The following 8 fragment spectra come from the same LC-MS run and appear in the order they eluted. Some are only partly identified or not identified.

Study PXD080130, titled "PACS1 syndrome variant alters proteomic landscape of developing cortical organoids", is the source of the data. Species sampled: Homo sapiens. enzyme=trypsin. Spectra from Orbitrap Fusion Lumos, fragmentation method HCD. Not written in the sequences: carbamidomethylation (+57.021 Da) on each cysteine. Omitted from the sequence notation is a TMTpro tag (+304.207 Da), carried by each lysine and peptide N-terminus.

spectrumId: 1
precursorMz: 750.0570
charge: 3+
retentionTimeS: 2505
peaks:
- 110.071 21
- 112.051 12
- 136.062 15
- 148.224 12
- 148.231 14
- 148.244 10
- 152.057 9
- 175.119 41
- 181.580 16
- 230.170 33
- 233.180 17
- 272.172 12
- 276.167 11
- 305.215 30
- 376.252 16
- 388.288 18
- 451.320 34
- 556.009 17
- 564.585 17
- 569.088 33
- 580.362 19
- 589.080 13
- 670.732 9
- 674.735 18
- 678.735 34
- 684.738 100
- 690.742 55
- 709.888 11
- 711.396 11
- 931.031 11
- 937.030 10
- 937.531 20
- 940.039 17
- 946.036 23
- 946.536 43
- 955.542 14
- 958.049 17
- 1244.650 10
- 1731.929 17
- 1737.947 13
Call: AKGPS(ph)ESS(ph)KER
How sure: doubtful
Not ruled out: AKGPSES(ph)S(ph)KER [doubtful]; AKGPS(ph)ES(ph)SKER [doubtful]
Localization is not certain.
Explained peaks, taking the likeliest candidate: y1 = 175.119; intact tag = 305.215; b1 = 376.252

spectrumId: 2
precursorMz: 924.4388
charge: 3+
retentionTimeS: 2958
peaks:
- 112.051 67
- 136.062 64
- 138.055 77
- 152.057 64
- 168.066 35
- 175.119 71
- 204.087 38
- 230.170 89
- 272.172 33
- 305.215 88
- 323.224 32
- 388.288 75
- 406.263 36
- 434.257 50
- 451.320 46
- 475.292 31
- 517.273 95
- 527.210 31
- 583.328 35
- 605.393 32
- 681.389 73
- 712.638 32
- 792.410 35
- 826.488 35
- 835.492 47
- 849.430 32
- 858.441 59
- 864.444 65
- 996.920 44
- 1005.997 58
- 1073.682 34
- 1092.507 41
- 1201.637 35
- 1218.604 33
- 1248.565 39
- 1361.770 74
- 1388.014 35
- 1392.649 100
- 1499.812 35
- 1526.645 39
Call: EM(ox)S(ph)GSNETSSPVSEKPSASR
How sure: tentative
Not ruled out: EM(ox)SGS(ph)NETSSPVSEKPSASR [doubtful]; EM(ox)SGSNETSS(ph)PVSEKPSASR [doubtful]
Localization is not certain.
Protein match: SRC kinase signaling inhibitor 1 (SRCIN1, Q9C0H9) | Species: Homo sapiens
Explained peaks, taking the likeliest candidate: y1 = 175.119; intact tag = 305.215; a1 = 406.263; b1 = 434.257; y6(2+) = 475.292; y5 = 517.273; y8(2+) = 583.328; y10(2+) = 681.389; y10 = 1361.770

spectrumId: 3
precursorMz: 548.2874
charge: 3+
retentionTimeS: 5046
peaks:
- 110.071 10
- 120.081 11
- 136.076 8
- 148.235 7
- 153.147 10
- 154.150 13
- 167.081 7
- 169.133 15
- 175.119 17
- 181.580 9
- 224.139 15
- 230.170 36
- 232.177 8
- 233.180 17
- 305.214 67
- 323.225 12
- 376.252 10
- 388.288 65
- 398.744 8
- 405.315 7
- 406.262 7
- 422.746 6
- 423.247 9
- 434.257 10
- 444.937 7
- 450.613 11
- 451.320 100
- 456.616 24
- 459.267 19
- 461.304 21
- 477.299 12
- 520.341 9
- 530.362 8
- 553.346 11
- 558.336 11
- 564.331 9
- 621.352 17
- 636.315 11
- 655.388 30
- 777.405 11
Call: ATSGSS(ph)LPVGINR
How sure: tentative
Not ruled out: ATSGS(ph)SLPVGINR [tentative]
Localization is not certain.
Protein match: Rap guanine nucleotide exchange factor 1 (RAPGEF1, Q13905) | Species: Homo sapiens
Explained peaks, taking the likeliest candidate: y1 = 175.119; intact tag = 305.214; b1 = 376.252; y4 = 459.267; b2 = 477.299; y5 = 558.336; b3 = 564.331; b4 = 621.352; y6 = 655.388; b6-H3PO4 = 777.405

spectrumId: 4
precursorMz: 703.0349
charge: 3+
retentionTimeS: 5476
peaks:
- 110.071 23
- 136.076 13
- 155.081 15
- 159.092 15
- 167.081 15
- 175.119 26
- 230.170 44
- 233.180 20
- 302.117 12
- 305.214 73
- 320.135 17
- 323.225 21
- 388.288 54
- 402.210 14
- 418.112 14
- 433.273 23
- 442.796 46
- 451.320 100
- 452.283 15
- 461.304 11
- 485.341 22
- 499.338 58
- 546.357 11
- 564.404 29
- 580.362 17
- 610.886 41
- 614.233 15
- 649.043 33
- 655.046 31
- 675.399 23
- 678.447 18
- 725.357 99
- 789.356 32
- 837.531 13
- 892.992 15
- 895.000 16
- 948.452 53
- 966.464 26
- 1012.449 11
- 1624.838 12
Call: FKIPGS(ph)PPESM(ox)GR
How sure: fairly confident
Not ruled out: none
Chemical formula: C78[13C]14H150N19[15N]4O28PS | Error: -0.1 ppm | Intensity explained: 36% | Protein match: Rab GDP dissociation inhibitor beta (GDI2, P50395) | Species: Homo sapiens | Order not fixed by the main ion series: P4-S6, P7-G12
Explained peaks: y1 = 175.119; intact tag = 305.214; y4-CH4SO = 402.210; b2(2+) = 442.796; b1 = 452.283; b3(2+) = 499.338; b6-H3PO4(2+) = 610.886; y7-CH4SO = 725.357; y7 = 789.356; y10-H3PO4 = 1012.449

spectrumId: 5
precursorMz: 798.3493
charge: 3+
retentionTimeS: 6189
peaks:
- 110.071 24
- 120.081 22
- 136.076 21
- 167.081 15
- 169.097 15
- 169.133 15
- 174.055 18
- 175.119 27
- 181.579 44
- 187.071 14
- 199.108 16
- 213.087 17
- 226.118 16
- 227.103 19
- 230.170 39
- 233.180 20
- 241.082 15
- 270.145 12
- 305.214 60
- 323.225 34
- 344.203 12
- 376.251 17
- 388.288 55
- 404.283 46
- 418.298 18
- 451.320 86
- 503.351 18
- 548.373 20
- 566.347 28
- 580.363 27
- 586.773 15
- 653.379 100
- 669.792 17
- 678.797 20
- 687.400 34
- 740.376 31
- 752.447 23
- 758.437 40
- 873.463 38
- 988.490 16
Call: VVS(ph)DADDSDS(ph)DAVSDK
How sure: tentative
Not ruled out: VVS(ph)DADDS(ph)DSDAVSDK [tentative]
Localization is not certain.
Protein match: Protein IWS1 homolog (IWS1, Q96ST2) | Species: Homo sapiens
Explained peaks, taking the likeliest candidate: intact tag = 305.214; b1 = 404.283; y1 = 451.320; b2 = 503.351; y2 = 566.347; y3 = 653.379; b4-H3PO4 = 687.400; y4 = 752.447; b5-H3PO4 = 758.437; b6-H3PO4 = 873.463; b7-H3PO4 = 988.490

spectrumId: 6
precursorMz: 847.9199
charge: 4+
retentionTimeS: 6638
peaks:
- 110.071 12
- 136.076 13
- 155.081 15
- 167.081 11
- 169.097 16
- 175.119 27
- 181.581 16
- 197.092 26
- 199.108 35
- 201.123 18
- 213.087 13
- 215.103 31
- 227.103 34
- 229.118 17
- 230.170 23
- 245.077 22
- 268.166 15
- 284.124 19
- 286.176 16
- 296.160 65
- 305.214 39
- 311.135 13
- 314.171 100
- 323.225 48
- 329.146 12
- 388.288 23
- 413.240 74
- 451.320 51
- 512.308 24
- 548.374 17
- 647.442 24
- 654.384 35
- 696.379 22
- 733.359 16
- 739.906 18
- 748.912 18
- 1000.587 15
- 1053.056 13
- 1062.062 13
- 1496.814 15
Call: GPTWKEPVS(ph)PM(ox)ELTGPEDGAASSGAGR
How sure: tentative
Not ruled out: GPTWKEPVSPM(ox)ELT(ph)GPEDGAASSGAGR [doubtful]
Localization is not certain.
Explained peaks, taking the likeliest candidate: y1 = 175.119; intact tag = 305.214; b6(2+) = 654.384; y9 = 733.359

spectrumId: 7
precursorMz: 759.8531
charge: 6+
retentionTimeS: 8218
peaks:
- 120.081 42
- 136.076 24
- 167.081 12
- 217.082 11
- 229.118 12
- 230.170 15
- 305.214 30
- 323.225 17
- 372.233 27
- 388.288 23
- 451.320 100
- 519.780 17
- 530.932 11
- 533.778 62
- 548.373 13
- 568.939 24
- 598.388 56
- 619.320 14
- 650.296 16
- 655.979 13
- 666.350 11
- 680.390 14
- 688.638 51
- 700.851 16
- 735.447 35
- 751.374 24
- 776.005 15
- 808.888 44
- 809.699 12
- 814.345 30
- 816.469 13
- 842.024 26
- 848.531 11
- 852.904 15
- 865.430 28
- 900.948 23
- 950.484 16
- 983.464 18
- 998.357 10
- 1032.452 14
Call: RGRS(ph)PQPPAEEDEDDFDDTLVAIDTYNCDLHFK
How sure: confident
Not ruled out: none
Chemical formula: C181[13C]14H296N47[15N]4O70PS | Error: -5.0 ppm | Intensity explained: 80% | Protein match: Heterogeneous nuclear ribonucleoprotein U-like protein 1 (HNRNPUL1, Q9BUJ2) | Species: Homo sapiens | Order not fixed by the main ion series: R1-Q6, P7-A9, E10-D12, E13-D14, F16-D17, T19-L20, N27-D29
Explained peaks: immonium F = 120.081; immonium Y = 136.076; int. DT = 217.082; int. ID = 229.118; intact tag = 305.214; b4-H3PO4(2+) = 372.233; y1 = 451.320; b6(2+) = 533.778; b12(3+) = 568.939; y2 = 598.388; y7(2+) = 619.320; b14(3+) = 650.296; b9(2+) = 666.350; b15(3+) = 688.638; y8(2+) = 700.851; y3 = 735.447; y9(2+) = 751.374; b17(3+) = 776.005; y10(2+) = 808.888; b18(3+) = 814.345; y4 = 848.531; b12(2+) = 852.904; y11(2+) = 865.430; y12(2+) = 900.948; y13(2+) = 950.484; b15-H3PO4(2+) = 983.464; b15(2+) = 1032.452

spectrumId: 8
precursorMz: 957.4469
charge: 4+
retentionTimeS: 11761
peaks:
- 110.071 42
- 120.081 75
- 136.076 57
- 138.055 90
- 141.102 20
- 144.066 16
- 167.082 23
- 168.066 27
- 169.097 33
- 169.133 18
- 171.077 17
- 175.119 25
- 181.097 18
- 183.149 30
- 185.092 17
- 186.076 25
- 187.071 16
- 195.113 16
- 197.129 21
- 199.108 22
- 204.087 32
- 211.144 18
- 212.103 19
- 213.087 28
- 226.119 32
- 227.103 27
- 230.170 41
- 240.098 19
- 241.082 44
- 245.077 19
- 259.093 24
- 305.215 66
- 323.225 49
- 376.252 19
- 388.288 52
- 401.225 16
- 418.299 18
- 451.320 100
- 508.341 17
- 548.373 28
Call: ST(ph)APSAAASASASAAASSPAGGGAEALELLEHCGVCR
How sure: doubtful
Not ruled out: STAPS(ph)AAASASASAAASSPAGGGAEALELLEHCGVCR [doubtful]; S(ph)TAPSAAASASASAAASSPAGGGAEALELLEHCGVCR [doubtful]
Localization is not certain.
Explained peaks, taking the likeliest candidate: immonium H = 110.071; y1 = 175.119; intact tag = 305.215